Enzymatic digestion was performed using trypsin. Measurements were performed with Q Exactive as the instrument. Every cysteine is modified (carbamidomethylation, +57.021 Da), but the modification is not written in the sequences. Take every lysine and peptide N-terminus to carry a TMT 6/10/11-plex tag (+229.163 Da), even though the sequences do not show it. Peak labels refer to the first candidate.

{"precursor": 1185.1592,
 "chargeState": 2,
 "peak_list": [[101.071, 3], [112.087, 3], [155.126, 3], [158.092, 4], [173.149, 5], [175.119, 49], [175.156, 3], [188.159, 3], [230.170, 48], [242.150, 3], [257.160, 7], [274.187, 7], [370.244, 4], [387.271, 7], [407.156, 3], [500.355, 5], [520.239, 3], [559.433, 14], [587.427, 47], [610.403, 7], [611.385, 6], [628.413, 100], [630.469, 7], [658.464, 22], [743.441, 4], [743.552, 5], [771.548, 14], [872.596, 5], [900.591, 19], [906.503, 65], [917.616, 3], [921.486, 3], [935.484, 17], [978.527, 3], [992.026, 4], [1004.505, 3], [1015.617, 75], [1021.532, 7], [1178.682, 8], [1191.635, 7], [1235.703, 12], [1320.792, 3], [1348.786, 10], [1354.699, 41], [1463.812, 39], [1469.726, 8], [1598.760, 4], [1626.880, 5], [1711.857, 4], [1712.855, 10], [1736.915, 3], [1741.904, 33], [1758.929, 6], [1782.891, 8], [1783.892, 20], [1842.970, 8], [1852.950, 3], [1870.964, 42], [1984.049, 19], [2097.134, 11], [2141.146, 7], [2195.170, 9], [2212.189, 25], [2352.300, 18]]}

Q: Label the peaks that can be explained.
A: 101.071: imm Q, 112.087: imm R-NH3, 158.092: y1-NH3, 175.119: y1, 230.170: cleaved tag, 242.150: internal QI, 257.160: y2-NH3, 274.187: y2, 370.244: y3-NH3, 387.271: y3, 407.156: internal YDQ, 500.355: y4, 520.239: internal YDQI, 559.433: a1, 587.427: b1, 611.385: y5-NH3, 628.413: y5, 630.469: a2, 658.464: b2, 743.441: y6, 743.552: a3, 771.548: b3, 872.596: a4, 900.591: b4, 906.503: y7, 935.484: b12^2, 992.026: b13^2, 1004.505: y8-NH3, 1015.617: b5, 1021.532: y8, 1178.682: b6, 1191.635: y10, 1235.703: b7, 1320.792: a8, 1348.786: b8, 1354.699: y11, 1463.812: b9, 1469.726: y12, 1598.760: y13, 1626.880: b10, 1711.857: y14, 1741.904: b11, 1782.891: y15, 1852.950: b12-NH3

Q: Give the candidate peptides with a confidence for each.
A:
1. KALEDYGIDYDQIIVR: 99%

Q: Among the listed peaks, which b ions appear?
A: b1, b2, b3, b4, b5, b6, b7, b8, b9, b10, b11, b12 and b13.

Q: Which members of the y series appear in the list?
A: y1, y2, y3, y4, y5, y6, y7, y8, y10, y11, y12, y13, y14 and y15.

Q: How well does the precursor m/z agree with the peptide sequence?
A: The calculated m/z is 1185.1595, so the error is -0.2 ppm.

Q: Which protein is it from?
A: Universal stress protein (DQU50_05110, A0AAX2YZX1), residues 69 to 84; number of other genes with the same peptide: 5.